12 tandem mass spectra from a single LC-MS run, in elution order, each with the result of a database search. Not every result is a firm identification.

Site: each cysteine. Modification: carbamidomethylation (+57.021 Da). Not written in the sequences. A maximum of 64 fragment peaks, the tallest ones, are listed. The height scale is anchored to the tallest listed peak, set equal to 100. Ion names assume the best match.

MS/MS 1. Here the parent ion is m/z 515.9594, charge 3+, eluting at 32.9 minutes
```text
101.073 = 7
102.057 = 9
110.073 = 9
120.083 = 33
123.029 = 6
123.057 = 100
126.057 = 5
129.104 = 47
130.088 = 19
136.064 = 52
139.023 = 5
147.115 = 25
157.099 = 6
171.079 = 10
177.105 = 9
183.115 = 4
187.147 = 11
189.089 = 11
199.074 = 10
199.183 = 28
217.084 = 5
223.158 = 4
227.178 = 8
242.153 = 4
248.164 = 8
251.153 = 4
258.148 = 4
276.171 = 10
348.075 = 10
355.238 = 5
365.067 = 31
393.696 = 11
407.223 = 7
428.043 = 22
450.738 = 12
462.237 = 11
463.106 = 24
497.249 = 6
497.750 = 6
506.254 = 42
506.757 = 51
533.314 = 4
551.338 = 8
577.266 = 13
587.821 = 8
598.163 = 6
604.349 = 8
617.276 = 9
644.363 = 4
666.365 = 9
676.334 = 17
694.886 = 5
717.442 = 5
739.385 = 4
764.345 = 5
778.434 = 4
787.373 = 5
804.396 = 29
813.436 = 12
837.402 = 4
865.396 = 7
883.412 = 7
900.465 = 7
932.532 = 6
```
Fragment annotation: 101.073 = immonium Q | 102.057 = immonium E | 129.104 = a2 | 130.088 = y1-NH3 | 147.115 = y1 | 157.099 = b2 | 258.148 = b3 | 533.314 = y4 | 587.821 = y10(2+) | 604.349 = y5 | 644.363 = y11(2+) | 694.886 = y12(2+) | 717.442 = y6 | 932.532 = y8
Putative peptide: GVTLNQSQIAETRK picked at isotope +1 (strong, 90%)
Chemical formula: C64H113N21O23; Theoretical neutral mass: 1543.8318 Da; Share of listed intensity explained: 18%; Stretches of unproven order: G1-V2, N5-Q6, S7-Q8, E11-R13

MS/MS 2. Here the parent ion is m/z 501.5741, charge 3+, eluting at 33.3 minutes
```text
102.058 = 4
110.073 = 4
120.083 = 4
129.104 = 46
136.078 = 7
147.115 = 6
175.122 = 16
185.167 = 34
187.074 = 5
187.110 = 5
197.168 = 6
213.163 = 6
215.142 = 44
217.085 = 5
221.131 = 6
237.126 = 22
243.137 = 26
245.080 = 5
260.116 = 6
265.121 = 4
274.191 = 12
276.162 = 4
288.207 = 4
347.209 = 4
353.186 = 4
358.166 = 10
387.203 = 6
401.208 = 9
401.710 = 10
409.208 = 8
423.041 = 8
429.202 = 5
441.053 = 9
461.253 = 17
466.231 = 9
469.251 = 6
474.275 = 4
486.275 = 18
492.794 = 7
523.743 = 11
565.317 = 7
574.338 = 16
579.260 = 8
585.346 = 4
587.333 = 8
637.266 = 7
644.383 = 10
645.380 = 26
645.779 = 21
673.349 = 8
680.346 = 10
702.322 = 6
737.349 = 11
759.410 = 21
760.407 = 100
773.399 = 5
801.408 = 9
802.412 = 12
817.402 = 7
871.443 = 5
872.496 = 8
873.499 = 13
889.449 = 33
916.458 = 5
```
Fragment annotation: 110.073 = immonium H | 136.078 = immonium Y | 175.122 = y1 | 185.167 = a2 | 213.163 = b2 | 288.207 = y2 | 358.166 = int IDE | 409.208 = y6(2+) | 466.231 = y7(2+) | 523.743 = y8(2+) | 565.317 = y4 | 579.260 = y9-H2O(2+) | 637.266 = y10-NH3(2+) | 645.779 = y10(2+) | 680.346 = y5 | 702.322 = y11(2+) | 817.402 = y6
Putative peptide: VIDEN(deam)NHDYNLR (strong, 85%); or VIDENN(deam)HDYNLR (very weak, 10%)
The site of the modification is ambiguous.
Chemical formula: C63H95N19O24; Theoretical neutral mass: 1501.6797 Da; Share of listed intensity explained: 22%; Taxon: Carnobacterium divergens; Stretches of unproven order: D3-E4, Y9-N10

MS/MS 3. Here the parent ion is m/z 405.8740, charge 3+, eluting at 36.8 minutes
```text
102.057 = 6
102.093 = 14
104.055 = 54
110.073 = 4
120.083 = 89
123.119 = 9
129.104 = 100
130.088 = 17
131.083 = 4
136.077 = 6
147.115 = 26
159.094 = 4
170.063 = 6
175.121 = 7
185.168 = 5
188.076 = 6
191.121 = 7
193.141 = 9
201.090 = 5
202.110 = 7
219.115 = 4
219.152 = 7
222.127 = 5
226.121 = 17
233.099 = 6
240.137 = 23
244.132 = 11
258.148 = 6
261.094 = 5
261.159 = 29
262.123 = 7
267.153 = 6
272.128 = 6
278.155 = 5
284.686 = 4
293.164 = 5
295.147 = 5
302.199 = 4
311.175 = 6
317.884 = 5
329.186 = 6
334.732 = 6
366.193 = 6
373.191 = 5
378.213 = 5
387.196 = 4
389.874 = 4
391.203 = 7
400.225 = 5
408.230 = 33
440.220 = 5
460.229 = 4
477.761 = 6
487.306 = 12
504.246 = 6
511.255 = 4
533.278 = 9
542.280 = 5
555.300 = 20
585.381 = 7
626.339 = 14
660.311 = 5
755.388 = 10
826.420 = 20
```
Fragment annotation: 102.057 = immonium E | 104.055 = immonium M | 120.083 = immonium F | 129.104 = y1-H2O | 130.088 = y1-NH3 | 131.083 = y2(2+) | 147.115 = y1 | 191.121 = int AF-CO | 201.090 = int AE | 219.115 = int AF | 233.099 = a2 | 240.137 = int EK-H2O | 244.132 = y2-NH3 | 258.148 = int EK | 261.094 = b2 | 261.159 = y2 | 262.123 = int FN | 267.153 = int FF-CO | 272.128 = int AEA | 278.155 = y4(2+) | 295.147 = int FF | 311.175 = int EKA-H2O | 329.186 = int EKA | 391.203 = y3-NH3 | 400.225 = int KAEA | 408.230 = y3 | 460.229 = b4 | 477.761 = y8(2+) | 533.278 = y9-H2O(2+) | 542.280 = y9(2+) | 555.300 = y4 | 626.339 = y5 | 660.311 = b6 | 755.388 = y6 | 826.420 = y7
Putative peptide: MEKAEAFFNK picked at isotope +1 (very strong, 99%)
Chemical formula: C55H83N13O16S; Theoretical neutral mass: 1213.5801 Da; Share of listed intensity explained: 75%; Taxon: Carnobacterium divergens; Stretches of unproven order: none

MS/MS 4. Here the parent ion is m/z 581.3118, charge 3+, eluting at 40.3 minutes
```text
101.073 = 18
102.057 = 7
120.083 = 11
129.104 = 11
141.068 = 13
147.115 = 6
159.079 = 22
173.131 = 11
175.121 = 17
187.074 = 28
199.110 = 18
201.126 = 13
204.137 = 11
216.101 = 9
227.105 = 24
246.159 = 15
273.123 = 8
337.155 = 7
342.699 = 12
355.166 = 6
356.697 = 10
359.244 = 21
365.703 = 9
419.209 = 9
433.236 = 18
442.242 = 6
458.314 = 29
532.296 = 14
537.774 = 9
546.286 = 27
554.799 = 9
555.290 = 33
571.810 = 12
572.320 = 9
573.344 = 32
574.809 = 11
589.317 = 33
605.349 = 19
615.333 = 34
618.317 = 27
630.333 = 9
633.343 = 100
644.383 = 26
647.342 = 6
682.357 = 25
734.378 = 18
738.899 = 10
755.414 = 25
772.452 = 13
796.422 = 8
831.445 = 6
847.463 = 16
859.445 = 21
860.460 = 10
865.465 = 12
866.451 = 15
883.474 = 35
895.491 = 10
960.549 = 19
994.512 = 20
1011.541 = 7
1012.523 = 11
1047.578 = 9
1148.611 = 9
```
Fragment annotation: 101.073 = immonium Q | 102.057 = immonium E | 120.083 = immonium F | 159.079 = int AD-CO | 175.121 = y1 | 187.074 = int AD | 199.110 = int TP | 227.105 = int PE | 246.159 = y2 | 356.697 = b6-H2O(2+) | 359.244 = y3 | 365.703 = b6(2+) | 419.209 = b3 | 433.236 = y8-H2O(2+) | 442.242 = y8(2+) | 458.314 = y4 | 532.296 = b4 | 546.286 = y10-H2O(2+) | 555.290 = y10(2+) | 573.344 = y5 | 605.349 = a5 | 615.333 = b5-H2O | 633.343 = b5 | 644.383 = y6 | 755.414 = y7-NH3 | 831.445 = a7 | 859.445 = b7 | 865.465 = y8-H2O | 866.451 = y8-NH3 | 883.474 = y8 | 994.512 = y9-H2O | 1012.523 = y9
Putative peptide: FRDLTPEQ(-nh3)QADVIAR (weak, 45%); or FRDLTPEQQ(-nh3)ADVIAR (very weak, 30%)
The site of the modification is ambiguous.

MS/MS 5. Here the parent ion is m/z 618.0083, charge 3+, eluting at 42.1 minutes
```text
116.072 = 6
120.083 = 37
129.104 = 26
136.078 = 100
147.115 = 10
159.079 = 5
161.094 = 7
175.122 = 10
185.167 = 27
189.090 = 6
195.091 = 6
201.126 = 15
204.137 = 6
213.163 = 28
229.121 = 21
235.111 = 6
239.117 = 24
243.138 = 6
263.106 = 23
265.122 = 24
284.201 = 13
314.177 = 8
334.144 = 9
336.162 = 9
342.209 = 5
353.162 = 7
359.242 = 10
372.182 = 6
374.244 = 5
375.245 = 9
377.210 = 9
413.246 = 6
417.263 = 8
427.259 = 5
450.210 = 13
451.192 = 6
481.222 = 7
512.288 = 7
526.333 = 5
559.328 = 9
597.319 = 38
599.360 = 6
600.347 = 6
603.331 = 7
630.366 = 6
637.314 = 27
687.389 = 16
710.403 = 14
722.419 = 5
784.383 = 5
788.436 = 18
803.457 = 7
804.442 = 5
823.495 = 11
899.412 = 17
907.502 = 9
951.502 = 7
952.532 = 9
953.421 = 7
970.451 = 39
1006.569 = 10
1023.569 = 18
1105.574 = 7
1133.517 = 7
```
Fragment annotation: 120.083 = immonium F | 129.104 = y1-H2O | 147.115 = y1 | 161.094 = a2 | 189.090 = b2 | 204.137 = y2 | 374.244 = y4 | 559.328 = y6 | 630.366 = y7 | 687.389 = y8 | 788.436 = y9
Putative peptide: STTTN(deam)KVAFITGAGQGIGK (strong, 90%)
Chemical formula: C80H134N22O28; Theoretical neutral mass: 1850.9738 Da; Share of listed intensity explained: 17%; Taxon: Carnobacterium divergens; Stretches of unproven order: S1-T2, T3-I10, G14-Q15, G16-I17

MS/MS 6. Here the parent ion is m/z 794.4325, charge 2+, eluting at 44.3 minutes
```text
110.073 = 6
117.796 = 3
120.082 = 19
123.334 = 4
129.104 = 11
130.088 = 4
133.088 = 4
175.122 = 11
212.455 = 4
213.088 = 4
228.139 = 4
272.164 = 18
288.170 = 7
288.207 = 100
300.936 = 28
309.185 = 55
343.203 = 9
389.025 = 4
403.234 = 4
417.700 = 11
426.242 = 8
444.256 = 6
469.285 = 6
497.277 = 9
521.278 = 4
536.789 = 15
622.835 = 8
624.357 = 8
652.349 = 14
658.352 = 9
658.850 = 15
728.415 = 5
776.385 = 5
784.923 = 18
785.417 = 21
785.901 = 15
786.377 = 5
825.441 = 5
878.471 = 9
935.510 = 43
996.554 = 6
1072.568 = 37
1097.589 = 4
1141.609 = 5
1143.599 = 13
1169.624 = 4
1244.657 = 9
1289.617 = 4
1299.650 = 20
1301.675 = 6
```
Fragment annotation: 110.073 = immonium H | 120.082 = immonium F | 175.122 = y1 | 272.164 = b3 | 288.207 = y2 | 343.203 = b4 | 403.234 = y3 | 426.242 = b5-H2O | 444.256 = b5 | 497.277 = b6-H2O | 536.789 = y9(2+) | 622.835 = y11(2+) | 624.357 = a7 | 652.349 = b7 | 658.352 = y12(2+) | 658.850 = y12(2+) M+1 | 784.923 = precursor-H2O(2+) | 785.417 = precursor-NH3(2+) | 878.471 = y7 | 935.510 = y8 | 1072.568 = y9 | 1143.599 = y10 | 1244.657 = y11 | 1299.650 = b13
Putative peptide: TGIATAHGTNFIDLR picked at isotope +1 (very strong, 99%)
Chemical formula: C69H111N21O22; Theoretical neutral mass: 1585.8213 Da; Share of listed intensity explained: 66%; Stretches of unproven order: T1-I3, T9-I12

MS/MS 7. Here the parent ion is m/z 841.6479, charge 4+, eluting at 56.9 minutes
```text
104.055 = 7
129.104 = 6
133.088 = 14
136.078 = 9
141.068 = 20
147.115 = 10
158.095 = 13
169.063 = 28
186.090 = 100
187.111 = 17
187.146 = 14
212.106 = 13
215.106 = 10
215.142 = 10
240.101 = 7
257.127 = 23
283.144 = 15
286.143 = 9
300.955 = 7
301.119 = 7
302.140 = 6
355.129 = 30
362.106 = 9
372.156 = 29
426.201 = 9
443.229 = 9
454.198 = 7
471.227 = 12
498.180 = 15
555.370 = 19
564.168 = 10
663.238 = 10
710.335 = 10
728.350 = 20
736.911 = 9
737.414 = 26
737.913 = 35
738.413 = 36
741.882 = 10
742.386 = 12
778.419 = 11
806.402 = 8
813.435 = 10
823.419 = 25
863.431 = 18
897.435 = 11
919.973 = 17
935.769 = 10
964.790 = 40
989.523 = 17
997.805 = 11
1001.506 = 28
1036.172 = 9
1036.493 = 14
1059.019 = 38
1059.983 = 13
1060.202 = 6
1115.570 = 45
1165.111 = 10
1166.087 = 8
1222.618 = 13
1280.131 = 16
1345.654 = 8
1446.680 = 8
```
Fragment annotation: 104.055 = immonium M | 129.104 = y1-H2O | 136.078 = immonium Y | 147.115 = y1 | 158.095 = a2 | 169.063 = b2-NH3 | 186.090 = b2 | 187.111 = int VS | 212.106 = int PN | 215.106 = int DV | 240.101 = b3-NH3 | 257.127 = b3 | 283.144 = int NPA | 286.143 = int ADV | 301.119 = int NAD | 302.140 = int DVS | 355.129 = b4-NH3 | 362.106 = int DMD | 372.156 = b4 | 443.229 = a5 | 454.198 = b5-NH3 | 471.227 = b5 | 741.882 = y14(2+) | 742.386 = y14(2+) M+1 | 778.419 = y8 | 806.402 = y15(2+) | 863.431 = y16(2+) | 897.435 = y24(3+) | 919.973 = y17(2+) | 935.769 = y25(3+) | 964.790 = y26(3+) | 989.523 = y10 | 997.805 = y27(3+) | 1001.506 = y18(2+) | 1059.019 = y19(2+) | 1115.570 = y20(2+) | 1165.111 = y21(2+) | 1222.618 = y22(2+) | 1280.131 = y23(2+) | 1345.654 = y24(2+) | 1446.680 = y26(2+)
Putative peptide: ANADVSDMDDVLDYLNEHRAEPNPATFGSAK picked at isotope +1 (very strong, 99%)
Chemical formula: C142H216N40O53S; Theoretical neutral mass: 3361.5157 Da; Share of listed intensity explained: 67%; Taxon: Carnobacterium divergens; Stretches of unproven order: A1-N2, H18-E21, P22-N23, P24-A30

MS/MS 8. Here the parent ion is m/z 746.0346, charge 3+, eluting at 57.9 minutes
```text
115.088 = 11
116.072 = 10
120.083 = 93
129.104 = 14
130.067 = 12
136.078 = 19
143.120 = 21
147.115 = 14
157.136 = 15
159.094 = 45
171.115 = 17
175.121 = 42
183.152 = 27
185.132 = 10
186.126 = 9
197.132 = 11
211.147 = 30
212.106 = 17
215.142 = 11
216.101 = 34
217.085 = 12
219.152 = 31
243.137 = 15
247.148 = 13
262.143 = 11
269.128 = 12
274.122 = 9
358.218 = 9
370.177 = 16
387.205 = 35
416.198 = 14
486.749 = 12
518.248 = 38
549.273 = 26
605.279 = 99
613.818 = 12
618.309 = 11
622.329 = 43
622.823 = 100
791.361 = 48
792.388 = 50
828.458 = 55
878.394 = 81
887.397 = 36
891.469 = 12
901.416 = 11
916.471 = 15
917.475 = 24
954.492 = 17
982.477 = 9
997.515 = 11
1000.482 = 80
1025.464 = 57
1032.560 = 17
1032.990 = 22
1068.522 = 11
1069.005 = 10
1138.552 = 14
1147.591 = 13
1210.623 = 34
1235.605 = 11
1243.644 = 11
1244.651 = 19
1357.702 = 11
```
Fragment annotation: 120.083 = immonium F | 143.120 = a2 | 159.094 = immonium W | 171.115 = b2 | 175.121 = y1 | 183.152 = int LP-CO | 211.147 = int LP | 216.101 = int GTG | 274.122 = int SW | 358.218 = int PLF | 370.177 = y3-NH3 | 387.205 = y3 | 518.248 = y4 | 549.273 = b11(2+) | 605.279 = y5 | 618.309 = y10(2+) | 791.361 = y6 | 878.394 = y7 | 887.397 = b9 | 982.477 = b10-H2O | 1000.482 = b10 | 1025.464 = y8 | 1032.990 = y18(2+) | 1138.552 = y9 | 1210.623 = b12 | 1235.605 = y10 | 1357.702 = b13
Putative peptide: VAGTGDRDDLPLFSWSMPDR picked at isotope +1 (very strong, 99%)
Chemical formula: C97H147N27O32S; Theoretical neutral mass: 2234.0426 Da; Share of listed intensity explained: 58%; Stretches of unproven order: V1-A2, G3-D9, P18-D19

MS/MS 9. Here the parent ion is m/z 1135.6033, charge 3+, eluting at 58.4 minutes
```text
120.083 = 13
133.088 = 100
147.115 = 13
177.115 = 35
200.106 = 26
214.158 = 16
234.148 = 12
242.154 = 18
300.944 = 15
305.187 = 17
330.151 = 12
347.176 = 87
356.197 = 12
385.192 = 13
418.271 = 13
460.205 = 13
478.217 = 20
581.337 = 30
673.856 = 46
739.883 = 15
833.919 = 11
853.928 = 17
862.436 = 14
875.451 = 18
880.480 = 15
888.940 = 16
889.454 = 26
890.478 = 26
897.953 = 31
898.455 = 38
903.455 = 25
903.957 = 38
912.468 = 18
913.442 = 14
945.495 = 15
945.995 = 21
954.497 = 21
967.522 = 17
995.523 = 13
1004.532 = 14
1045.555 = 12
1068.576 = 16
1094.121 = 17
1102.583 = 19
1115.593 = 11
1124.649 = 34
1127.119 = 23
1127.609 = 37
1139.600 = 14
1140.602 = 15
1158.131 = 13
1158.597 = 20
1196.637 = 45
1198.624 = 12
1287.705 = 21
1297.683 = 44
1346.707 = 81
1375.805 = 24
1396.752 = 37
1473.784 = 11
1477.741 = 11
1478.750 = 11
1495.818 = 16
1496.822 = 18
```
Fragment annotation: 147.115 = y1 | 200.106 = int AGA | 214.158 = a2 | 234.148 = y2 | 242.154 = b2 | 305.187 = y3 | 418.271 = y4 | 581.337 = y5 | 833.919 = b16(2+) | 853.928 = b17-NH3(2+) | 862.436 = b17(2+) | 888.940 = b18-H2O(2+) | 897.953 = b18(2+) | 898.455 = b18(2+) M+1 | 945.495 = b19-H2O(2+) | 945.995 = b19-H2O(2+) M+1 | 954.497 = b19(2+) | 967.522 = y9 | 995.523 = b20-NH3(2+) | 1045.555 = y22-H2O(2+) | 1068.576 = y10 | 1115.593 = b11-NH3 | 1139.600 = y11 | 1140.602 = y11 M+1 | 1196.637 = y12 | 1297.683 = y13 | 1396.752 = y14 | 1473.784 = y29(2+) | 1495.818 = y15 | 1496.822 = y15 M+1
Putative peptide: QIGTGQLIHSPYNEGAGALVVTGATSEAVYLASK picked at isotope +2 (very strong, 98%)
Chemical formula: C150H240N40O50; Theoretical neutral mass: 3401.7467 Da; Share of listed intensity explained: 40%; Taxon: Carnobacterium divergens; Stretches of unproven order: Q1-I2, G3-G5, Q6-A16, S26-V29

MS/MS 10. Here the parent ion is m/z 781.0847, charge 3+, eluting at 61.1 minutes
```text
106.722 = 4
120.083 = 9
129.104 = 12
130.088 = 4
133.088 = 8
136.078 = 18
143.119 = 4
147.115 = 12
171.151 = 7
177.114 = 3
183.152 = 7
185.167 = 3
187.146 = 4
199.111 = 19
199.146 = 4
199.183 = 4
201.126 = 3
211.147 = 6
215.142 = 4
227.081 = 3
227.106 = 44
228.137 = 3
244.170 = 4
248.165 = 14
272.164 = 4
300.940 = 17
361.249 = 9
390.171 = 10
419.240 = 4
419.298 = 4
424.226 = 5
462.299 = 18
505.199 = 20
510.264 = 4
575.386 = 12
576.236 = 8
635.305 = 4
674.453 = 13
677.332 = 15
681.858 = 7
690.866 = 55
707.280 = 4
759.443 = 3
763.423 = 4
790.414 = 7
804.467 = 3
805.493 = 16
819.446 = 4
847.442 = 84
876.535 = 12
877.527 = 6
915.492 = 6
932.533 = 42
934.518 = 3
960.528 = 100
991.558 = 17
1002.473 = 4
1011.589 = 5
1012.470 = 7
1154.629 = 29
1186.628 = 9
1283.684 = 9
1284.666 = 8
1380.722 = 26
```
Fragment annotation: 129.104 = y1-H2O | 130.088 = y1-NH3 | 136.078 = immonium Y | 147.115 = y1 | 183.152 = int LP-CO | 187.146 = int LT-CO | 199.111 = int PE-CO | 211.147 = int LP | 215.142 = int LT | 227.106 = int PE | 248.165 = y2 | 361.249 = y3 | 390.171 = int PEY | 419.240 = b3 | 424.226 = b7(2+) | 462.299 = y4 | 505.199 = int PEYD | 575.386 = y5 | 576.236 = int PEYDA | 674.453 = y6 | 677.332 = b5 | 681.858 = y12-H2O(2+) | 690.866 = y12(2+) | 707.280 = int PEYDAM | 790.414 = b6 | 805.493 = y7 | 819.446 = a7 | 847.442 = b7 | 876.535 = y8 | 932.533 = a8 | 960.528 = b8 | 991.558 = y9 | 1154.629 = y10 | 1186.628 = b10 | 1283.684 = y11 | 1380.722 = y12
Putative peptide: RYVEELGLPEYDAMVLTLTK picked at isotope +1 (very strong, 99%)
Chemical formula: C106H170N24O33S; Theoretical neutral mass: 2339.2083 Da; Share of listed intensity explained: 83%; Taxon: Carnobacterium divergens; Stretches of unproven order: R1-V3

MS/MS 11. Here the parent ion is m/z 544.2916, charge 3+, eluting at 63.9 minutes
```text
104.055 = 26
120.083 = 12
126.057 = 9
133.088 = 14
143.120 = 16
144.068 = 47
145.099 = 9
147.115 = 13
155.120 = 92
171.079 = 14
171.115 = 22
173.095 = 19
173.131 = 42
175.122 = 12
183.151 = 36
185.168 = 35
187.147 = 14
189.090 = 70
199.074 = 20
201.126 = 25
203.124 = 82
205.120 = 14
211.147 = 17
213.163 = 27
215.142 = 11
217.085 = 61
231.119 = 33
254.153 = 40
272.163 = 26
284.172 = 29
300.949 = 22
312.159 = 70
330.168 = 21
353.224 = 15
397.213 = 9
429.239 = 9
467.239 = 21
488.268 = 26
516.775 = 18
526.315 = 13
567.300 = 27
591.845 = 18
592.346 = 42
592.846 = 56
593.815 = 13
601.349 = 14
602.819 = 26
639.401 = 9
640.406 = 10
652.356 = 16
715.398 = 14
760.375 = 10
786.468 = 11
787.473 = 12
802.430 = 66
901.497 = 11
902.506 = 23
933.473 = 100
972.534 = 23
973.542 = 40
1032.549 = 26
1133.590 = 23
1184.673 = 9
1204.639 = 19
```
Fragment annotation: 104.055 = immonium M | 120.083 = immonium F | 147.115 = y1 | 189.090 = a2 | 199.074 = b2-H2O | 217.085 = b2 | 254.153 = int VAT(-h2o) | 284.172 = y2 | 312.159 = b3-H2O | 330.168 = b3 | 353.224 = int VAT(-h2o)V | 429.239 = b4 | 488.268 = y4 | 601.349 = y5 | 715.398 = y6 | 802.430 = y7
Putative peptide: DTIVAT(-h2o)VM(ox)SNLGFHK (strong, 85%)
Chemical formula: C72H115N19O22S; Theoretical neutral mass: 1629.8185 Da; Share of listed intensity explained: 29%; Stretches of unproven order: D1-T2, A5-M8, G12-F13

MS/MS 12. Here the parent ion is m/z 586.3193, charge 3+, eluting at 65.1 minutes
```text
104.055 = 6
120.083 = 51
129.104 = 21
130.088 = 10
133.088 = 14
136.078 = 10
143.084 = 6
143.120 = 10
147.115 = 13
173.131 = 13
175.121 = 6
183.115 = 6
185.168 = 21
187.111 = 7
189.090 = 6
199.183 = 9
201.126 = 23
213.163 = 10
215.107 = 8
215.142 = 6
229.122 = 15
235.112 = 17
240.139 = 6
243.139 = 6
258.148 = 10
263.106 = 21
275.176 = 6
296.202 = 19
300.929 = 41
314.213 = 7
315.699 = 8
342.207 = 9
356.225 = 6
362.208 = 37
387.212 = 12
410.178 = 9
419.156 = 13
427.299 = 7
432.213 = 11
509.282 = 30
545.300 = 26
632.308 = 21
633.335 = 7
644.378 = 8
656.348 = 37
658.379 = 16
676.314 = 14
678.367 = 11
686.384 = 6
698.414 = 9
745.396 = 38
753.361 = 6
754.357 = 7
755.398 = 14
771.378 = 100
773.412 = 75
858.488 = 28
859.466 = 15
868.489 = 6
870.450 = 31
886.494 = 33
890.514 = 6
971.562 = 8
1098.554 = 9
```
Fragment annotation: 120.083 = immonium F | 129.104 = y1-H2O | 130.088 = y1-NH3 | 147.115 = y1 | 185.168 = int LV-CO | 187.111 = int VD-CO | 189.090 = b2 | 201.126 = int DL-CO | 213.163 = int LV | 215.107 = int VD | 229.122 = int DL | 235.112 = int FS | 258.148 = y2-NH3 | 263.106 = int DF | 275.176 = y2 | 342.207 = int DLI | 362.208 = y3 | 387.212 = b7(2+) | 410.178 = int DFF | 432.213 = b4 | 509.282 = y4 | 545.300 = b5 | 656.348 = y5 | 658.379 = b6 | 753.361 = y6-H2O | 754.357 = y6-NH3 | 755.398 = b7-H2O | 771.378 = y6 | 773.412 = b7 | 868.489 = b8-H2O | 870.450 = y7 | 886.494 = b8 | 1098.554 = y9
Putative peptide: STKDLIDLVDFFSQK picked at isotope +1 (very strong, 99%)
Chemical formula: C80H126N18O26; Theoretical neutral mass: 1754.9091 Da; Share of listed intensity explained: 66%; Taxon: Carnobacterium divergens; Stretches of unproven order: S1-T2, K3-D4

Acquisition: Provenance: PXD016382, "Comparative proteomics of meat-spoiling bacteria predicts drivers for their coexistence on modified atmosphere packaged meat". Recorded for this sample: material: bacterial cells; medium: meat simulation medium; time: exponential growth phase. Cleaved with trypsin. Setup: Q Exactive HF-X, HCD.